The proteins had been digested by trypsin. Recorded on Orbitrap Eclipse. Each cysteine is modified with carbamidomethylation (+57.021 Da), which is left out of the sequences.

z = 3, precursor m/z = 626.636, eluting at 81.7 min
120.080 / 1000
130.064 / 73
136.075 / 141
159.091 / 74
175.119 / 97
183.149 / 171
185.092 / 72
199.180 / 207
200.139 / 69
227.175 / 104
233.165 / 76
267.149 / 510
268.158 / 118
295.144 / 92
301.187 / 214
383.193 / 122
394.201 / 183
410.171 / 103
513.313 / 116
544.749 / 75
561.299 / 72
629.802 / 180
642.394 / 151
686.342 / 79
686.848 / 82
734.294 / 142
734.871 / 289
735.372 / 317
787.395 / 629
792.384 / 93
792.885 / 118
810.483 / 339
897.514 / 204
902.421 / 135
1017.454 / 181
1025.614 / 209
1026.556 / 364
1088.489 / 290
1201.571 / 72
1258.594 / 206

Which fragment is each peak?
y1 +R 175.119, y4 +EKE 561.299, y6 +PE 787.395, y6++ 394.201, y7 +D 902.421, y8 +N[Deamidated] 1017.454, y9 +A 1088.489, y9++ 544.749, y10 +L 1201.571, y11 +G 1258.594, y11++ 629.802, y12++ +L 686.342, y13++ +P 734.871, y14++ +D 792.384, b2 +FF 295.144, b3 +D 410.171, a2 267.149, int. DPLG 383.193, imm F 120.080, y12++ M+1 686.848, y13++ M+1 735.372, y14++ M+1 792.885

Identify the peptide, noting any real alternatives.
FFDPLGLAN[Deamidated]DPEEKER (confidence 99%)

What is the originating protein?
Chlorophyll a-b binding protein, chloroplastic (KIW84_053733, A0A9D5AGK9, Pisum sativum), residues 223 to 238.

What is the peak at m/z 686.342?
At m/z 686.342: y12++, corresponding to the last 12 residues (LGLANDPEEKER), charge 2+.

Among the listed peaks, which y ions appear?
y1, y4, y6, y7, y8, y9, y10, y11, y12, y13 and y14.